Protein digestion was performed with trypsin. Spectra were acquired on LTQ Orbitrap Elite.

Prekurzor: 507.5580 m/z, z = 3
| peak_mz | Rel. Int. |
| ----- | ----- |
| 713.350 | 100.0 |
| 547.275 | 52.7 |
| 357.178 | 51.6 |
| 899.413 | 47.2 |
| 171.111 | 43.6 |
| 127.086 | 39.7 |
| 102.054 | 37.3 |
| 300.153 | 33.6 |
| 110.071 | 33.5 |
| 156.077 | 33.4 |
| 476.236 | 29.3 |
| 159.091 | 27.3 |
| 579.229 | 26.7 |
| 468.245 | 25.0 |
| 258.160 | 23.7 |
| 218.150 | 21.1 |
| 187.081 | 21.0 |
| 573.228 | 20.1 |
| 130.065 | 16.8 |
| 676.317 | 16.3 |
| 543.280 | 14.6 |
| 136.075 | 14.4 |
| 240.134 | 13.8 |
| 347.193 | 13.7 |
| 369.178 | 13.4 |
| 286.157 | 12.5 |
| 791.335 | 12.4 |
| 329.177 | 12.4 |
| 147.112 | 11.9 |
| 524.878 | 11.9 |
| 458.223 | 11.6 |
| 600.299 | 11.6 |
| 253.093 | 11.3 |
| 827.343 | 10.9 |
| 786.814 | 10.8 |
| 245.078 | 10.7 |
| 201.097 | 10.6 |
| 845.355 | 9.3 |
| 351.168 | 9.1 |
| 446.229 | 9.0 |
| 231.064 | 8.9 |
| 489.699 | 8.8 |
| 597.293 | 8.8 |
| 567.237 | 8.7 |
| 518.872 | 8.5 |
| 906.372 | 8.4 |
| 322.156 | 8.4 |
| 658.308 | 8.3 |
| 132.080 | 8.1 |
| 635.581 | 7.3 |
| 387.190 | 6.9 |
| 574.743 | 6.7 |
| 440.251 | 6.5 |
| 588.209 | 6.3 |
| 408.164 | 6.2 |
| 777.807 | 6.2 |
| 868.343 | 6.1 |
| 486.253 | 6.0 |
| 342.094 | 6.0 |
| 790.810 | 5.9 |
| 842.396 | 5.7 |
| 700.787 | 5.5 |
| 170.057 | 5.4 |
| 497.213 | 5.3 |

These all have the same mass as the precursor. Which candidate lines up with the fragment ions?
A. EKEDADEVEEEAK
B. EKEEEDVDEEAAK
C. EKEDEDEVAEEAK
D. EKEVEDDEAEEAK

Best fit: D
Matching b and y ions: 5 for A, 4 for B, 6 for C and 10 for D.

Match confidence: 99%
Fragment assignments: 102.054 a1; 147.112 y1; 218.150 y2; 240.134 b2-H2O; 347.193 y3; 369.178 b3-H2O; 387.190 b3; 458.223 y4-H2O; 468.245 b4-H2O; 476.236 y4; 486.253 b4; 547.275 y5; 579.229 b10-NH3++; 597.293 b5-H2O; 658.308 y6-H2O; 676.317 y6; 827.343 b7-H2O; 845.355 b7; 906.372 y8